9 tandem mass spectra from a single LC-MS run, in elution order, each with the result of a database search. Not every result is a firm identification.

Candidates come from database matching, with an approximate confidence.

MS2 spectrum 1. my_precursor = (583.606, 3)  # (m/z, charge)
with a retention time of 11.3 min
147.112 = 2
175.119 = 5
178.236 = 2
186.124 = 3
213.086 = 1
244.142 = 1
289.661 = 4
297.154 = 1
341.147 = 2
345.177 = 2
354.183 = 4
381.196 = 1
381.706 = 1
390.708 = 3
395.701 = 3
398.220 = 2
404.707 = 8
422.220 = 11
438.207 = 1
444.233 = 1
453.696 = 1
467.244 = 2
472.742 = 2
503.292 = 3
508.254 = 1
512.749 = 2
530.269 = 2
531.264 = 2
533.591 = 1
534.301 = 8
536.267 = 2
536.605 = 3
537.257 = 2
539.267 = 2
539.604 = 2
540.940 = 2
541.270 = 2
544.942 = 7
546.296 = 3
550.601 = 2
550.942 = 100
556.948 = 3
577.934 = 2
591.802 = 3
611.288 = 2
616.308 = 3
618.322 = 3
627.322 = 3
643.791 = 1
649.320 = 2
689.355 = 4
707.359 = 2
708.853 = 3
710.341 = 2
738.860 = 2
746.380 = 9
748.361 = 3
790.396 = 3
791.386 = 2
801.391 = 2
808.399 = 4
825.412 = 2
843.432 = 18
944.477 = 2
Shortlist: {"RSHS(+79.97)KETPGADTQVR": "very strong, 98%"}
Monoisotopic mass: 1747.8003 Da
Share of listed intensity explained: 67%
Bonds covered: 10 of 14
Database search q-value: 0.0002
Observed mass: 1747.796 Da
Order taken from the database: R1-S2, S4-K5, T12-V14
Marked peaks: 175.119: y1; 244.142: b2; 289.661: b5-H3PO4++; 341.147: internal PGAD; 345.177: y6++; 354.183: b6-H3PO4++; 381.196: b3; 404.707: b7-H3PO4++; 422.220: y8++; 453.696: b7++; 472.742: y9++; 503.292: y4; 537.257: y10++; 550.942: precursor-H3PO4+++; 577.934: precursor-NH3+++; 618.322: y5; 689.355: y6; 707.359: b6-H3PO4; 738.860: b14-H3PO4++; 746.380: y7; 808.399: b7-H3PO4; 825.412: y8-H2O; 843.432: y8; 944.477: y9

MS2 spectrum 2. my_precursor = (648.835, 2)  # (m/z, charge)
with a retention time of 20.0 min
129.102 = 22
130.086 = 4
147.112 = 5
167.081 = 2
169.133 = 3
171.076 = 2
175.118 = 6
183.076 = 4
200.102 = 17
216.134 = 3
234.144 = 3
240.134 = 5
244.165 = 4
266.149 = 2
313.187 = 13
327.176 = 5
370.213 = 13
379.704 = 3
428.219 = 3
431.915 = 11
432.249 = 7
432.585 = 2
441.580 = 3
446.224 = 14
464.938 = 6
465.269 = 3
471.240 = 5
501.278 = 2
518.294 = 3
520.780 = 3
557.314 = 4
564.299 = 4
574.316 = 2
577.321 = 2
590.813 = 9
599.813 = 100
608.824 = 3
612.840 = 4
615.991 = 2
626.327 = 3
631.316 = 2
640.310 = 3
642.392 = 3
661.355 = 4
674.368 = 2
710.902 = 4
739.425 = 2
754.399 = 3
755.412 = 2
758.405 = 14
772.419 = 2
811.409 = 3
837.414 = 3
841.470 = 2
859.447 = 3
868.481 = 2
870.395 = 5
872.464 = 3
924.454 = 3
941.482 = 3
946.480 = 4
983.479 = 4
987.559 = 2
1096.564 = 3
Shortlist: {"KSGHPGPSMRSR": "weak, 40%"}
Observed mass: 1295.655 Da
Marked peaks: 175.118: y1; 216.134: b2; 564.299: b6; 640.310: precursor-NH3++; 661.355: b7

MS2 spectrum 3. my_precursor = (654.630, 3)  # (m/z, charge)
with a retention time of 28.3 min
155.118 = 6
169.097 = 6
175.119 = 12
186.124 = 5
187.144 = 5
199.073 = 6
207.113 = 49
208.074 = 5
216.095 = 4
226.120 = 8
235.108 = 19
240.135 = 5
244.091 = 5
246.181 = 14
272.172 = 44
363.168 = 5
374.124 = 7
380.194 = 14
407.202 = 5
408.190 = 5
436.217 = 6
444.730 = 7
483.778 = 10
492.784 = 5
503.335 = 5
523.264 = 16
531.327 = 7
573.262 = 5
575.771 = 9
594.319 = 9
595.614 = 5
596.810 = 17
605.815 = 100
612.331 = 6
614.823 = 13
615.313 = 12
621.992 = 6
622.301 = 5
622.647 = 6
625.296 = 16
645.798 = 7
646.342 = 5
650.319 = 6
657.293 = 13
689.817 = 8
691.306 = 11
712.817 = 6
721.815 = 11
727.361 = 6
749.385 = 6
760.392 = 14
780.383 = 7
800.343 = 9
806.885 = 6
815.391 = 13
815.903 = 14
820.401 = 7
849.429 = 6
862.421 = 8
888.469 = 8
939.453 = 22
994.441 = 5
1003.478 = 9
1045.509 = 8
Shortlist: unknown
Observed mass: 1960.868 Da

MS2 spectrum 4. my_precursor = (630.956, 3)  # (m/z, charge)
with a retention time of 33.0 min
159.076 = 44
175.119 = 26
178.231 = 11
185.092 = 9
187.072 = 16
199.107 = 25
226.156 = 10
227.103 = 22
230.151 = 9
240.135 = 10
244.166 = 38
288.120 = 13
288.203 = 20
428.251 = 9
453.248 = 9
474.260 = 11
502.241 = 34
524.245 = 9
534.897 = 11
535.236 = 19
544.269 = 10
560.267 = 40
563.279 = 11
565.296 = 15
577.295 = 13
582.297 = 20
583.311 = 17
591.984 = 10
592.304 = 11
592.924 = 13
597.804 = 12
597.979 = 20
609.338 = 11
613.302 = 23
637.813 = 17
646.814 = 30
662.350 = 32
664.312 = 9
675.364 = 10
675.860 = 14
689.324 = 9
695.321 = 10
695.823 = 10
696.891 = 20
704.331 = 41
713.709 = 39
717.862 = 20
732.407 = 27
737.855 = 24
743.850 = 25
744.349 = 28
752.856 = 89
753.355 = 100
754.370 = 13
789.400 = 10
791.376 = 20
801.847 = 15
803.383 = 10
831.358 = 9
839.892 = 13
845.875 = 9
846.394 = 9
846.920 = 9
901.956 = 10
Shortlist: {"T(+79.97)KRPVIS(+79.97)C(+57.02)NVC(+57.02)QIR": "weak, 60%"}
Observed mass: 1889.846 Da
Marked peaks: 175.119: y1; 288.203: y2; 563.279: b4; 662.350: b5; 675.364: y5; 689.324: b11-H3PO4++; 704.331: y11-H2O++; 753.355: b12-H3PO4++; 789.400: y6; 791.376: y12++; 846.920: y13-NH3++

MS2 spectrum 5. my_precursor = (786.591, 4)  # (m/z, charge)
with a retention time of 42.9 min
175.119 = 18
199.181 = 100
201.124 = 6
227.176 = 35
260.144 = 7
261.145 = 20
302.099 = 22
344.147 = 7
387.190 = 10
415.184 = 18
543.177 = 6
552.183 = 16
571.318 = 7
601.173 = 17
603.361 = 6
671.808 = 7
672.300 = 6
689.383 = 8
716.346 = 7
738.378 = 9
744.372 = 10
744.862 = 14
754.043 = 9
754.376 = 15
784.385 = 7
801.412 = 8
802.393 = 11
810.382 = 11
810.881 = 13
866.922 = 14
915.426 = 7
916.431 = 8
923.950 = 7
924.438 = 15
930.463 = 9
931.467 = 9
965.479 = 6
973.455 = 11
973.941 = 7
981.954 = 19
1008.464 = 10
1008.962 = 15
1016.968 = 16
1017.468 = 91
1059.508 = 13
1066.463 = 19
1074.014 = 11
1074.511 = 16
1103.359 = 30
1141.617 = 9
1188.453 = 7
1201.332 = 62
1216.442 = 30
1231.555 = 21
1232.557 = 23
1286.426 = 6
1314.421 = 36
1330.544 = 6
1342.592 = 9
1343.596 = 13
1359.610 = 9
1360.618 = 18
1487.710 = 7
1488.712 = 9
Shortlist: no confident match
Observed mass: 3142.335 Da

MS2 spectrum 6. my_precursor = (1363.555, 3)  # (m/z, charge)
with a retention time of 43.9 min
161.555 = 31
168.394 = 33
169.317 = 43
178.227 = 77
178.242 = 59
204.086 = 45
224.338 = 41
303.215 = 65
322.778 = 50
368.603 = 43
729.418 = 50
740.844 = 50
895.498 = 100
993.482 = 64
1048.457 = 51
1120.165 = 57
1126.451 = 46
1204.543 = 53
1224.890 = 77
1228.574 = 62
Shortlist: no reliable match
Observed mass: 4087.643 Da

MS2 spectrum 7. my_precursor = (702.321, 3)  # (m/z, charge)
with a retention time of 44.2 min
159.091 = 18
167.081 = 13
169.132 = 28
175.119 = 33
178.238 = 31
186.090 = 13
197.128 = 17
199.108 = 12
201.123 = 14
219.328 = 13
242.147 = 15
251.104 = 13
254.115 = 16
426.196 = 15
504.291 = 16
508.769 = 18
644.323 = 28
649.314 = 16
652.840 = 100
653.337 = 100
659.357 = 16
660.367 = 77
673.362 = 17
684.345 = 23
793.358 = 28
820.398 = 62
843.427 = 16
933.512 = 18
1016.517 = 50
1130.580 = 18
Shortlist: {"GQDGS(+79.97)PTPAPTPVC(+57.02)PSTSLR": "weak, 50%", "GQDGSPT(+79.97)PAPTPVC(+57.02)PSTSLR": "very weak, 35%", "GQDGSPTPAPT(+79.97)PVC(+57.02)PSTSLR": "very weak, 5%"}
Observed mass: 2103.941 Da
Marked peaks under the best match: 175.119: y1; 186.090: b2; 508.769: y9++; 660.367: y6; 793.358: b9-H3PO4; 820.398: y7; 1016.517: y9

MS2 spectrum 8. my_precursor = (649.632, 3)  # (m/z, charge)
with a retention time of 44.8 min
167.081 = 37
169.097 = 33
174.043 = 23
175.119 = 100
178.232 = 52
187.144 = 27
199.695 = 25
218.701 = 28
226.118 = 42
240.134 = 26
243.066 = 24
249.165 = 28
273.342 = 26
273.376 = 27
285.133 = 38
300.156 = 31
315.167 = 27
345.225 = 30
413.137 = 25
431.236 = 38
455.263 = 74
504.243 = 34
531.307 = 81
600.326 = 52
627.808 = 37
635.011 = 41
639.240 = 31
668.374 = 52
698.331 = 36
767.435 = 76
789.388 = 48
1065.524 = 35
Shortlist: none found
Observed mass: 1945.874 Da

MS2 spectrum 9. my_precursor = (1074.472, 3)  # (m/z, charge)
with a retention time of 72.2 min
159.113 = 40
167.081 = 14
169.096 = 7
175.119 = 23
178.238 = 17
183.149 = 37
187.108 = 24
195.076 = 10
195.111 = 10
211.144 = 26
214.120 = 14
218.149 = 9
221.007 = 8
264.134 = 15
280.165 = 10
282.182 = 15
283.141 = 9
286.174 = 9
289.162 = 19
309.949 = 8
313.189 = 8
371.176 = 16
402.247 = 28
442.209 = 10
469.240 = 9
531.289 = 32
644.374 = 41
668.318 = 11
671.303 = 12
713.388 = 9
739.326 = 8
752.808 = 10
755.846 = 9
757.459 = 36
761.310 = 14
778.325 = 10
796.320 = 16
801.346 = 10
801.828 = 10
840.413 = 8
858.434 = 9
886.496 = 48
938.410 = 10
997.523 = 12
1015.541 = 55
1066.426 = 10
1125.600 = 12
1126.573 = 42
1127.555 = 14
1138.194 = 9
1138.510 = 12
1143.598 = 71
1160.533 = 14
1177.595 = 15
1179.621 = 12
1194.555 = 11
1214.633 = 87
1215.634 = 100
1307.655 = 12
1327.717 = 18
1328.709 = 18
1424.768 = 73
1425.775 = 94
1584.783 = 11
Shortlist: {"SVVNS(+79.97)PHHS(+79.97)TQSDTC(+57.02)PLAQEEILEINR": "very weak, 30%", "SVVNS(+79.97)PHHSTQS(+79.97)DTC(+57.02)PLAQEEILEINR": "very weak, 25%", "SVVNS(+79.97)PHHST(+79.97)QSDTC(+57.02)PLAQEEILEINR": "very weak, 15%", "SVVNS(+79.97)PHHSTQSDT(+79.97)C(+57.02)PLAQEEILEINR": "very weak, 10%"}
Observed mass: 3220.394 Da
Marked peaks under the best match: 159.113: a2; 169.096: b2-H2O; 175.119: y1; 183.149: internal PL-CO; 187.108: b2; 211.144: internal PL; 214.120: internal VN; 282.182: internal PLA; 286.174: b3; 289.162: y2; 313.189: internal VVN; 371.176: internal C(+57.02)PL; 402.247: y3; 442.209: internal C(+57.02)PLA; 469.240: b5-H3PO4; 531.289: y4; 644.374: y5; 757.459: y6; 840.413: b8-H3PO4; 886.496: y7; 997.523: y8-H2O; 1015.541: y8; 1125.600: y9-H2O; 1126.573: y9-NH3; 1143.598: y9; 1214.633: y10; 1215.634: y10 13C; 1327.717: y11; 1328.709: y11 13C; 1424.768: y12; 1425.775: y12 13C; 1584.783: y13

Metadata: Biological source: Mus musculus. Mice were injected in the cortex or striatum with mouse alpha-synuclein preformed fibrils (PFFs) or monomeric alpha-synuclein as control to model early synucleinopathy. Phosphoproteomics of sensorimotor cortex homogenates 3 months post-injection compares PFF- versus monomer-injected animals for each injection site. Cortex homogenized in ammonium bicarbonate with inhibitors, acetone precipitated, reduced/alkylated (iodoethanol), barocycler trypsin digestion, C18 desalting, PolyMAC phosphopeptide enrichment; nanoLC C18 160-min gradient, Orbitrap Fusion Lumos DDA HCD. Conditions of this sample: strain: C57; material: sensorimotor cortex homogenate; treatment: monomeric alpha-synuclein (control); time: 3 months post-injection; extract: phosphopeptide enrichment (PolyMAC). Proteins were subjected to digestion with trypsin. Instrument: Orbitrap Fusion Lumos, HCD.